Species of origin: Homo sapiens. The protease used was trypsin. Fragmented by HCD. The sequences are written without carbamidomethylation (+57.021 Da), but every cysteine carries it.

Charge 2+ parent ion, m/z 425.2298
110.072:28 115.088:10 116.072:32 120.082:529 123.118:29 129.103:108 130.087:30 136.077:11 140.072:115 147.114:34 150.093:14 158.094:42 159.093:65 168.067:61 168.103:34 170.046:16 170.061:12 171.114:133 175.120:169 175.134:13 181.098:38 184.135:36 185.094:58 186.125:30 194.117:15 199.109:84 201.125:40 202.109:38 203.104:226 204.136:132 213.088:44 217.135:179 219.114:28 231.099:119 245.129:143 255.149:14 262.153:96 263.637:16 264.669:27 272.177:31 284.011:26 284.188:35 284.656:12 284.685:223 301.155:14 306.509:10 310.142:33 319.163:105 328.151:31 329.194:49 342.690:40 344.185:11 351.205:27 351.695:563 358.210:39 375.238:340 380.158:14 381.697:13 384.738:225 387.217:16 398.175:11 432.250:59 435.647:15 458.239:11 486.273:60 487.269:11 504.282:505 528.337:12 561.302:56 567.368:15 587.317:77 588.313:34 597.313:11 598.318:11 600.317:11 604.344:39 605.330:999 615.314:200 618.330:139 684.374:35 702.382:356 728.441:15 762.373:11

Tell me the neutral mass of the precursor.
Take the m/z, subtract 1.00728, multiply what remains by 2, and you get 848.445 Da.

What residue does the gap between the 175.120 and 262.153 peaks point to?
Subtraction gives 87.033, which matches the residue mass of serine (S) (87.032).

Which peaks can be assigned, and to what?
| m/z | ion |
|---|---|
| 175.120 | y(1) +R |
| 262.153 | y(2) +S |
| 375.238 | y(3) +L |
| 504.282 | y(4) +Q[+0.9840] |
| 605.330 | y(5) +T |
| 702.382 | y(6) +P |
| 351.695 | y(6)^2 |
| 245.129 | b(2) +FP |
| 588.313 | b(5) +TQ[+0.9840]L |
| 158.094 | y(1)-NH3 |
| 358.210 | y(3)-NH3 |
| 486.273 | y(4)-H2O |
| 587.317 | y(5)-H2O |
| 684.374 | y(6)-H2O |
| 342.690 | y(6)-H2O^2 |
| 217.135 | a(2) |
| 171.114 | int PT-CO |
| 181.098 | int PT-H2O |
| 199.109 | int PT |
| 201.125 | int LS |
| 203.104 | int TQ[+0.9840]-CO |
| 213.088 | int TQ[+0.9840]-H2O |
| 231.099 | int TQ[+0.9840] |
| 310.142 | int PTQ[+0.9840]-H2O |
| 328.151 | int PTQ[+0.9840] |
| 344.185 | int TQ[+0.9840]L |
| 120.082 | F immonium |

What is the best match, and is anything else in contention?
1) FPTQ[+0.9840]LSR, probability 0.99

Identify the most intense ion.
m/z 605.330 is labelled y(5), which refers to the last 5 residues (TQLSR), charge 1+.

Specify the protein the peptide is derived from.
WD40 repeat-containing protein SMU1 (SMU1, Q2TAY7), residues 201 to 207.

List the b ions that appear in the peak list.
b2 and b5.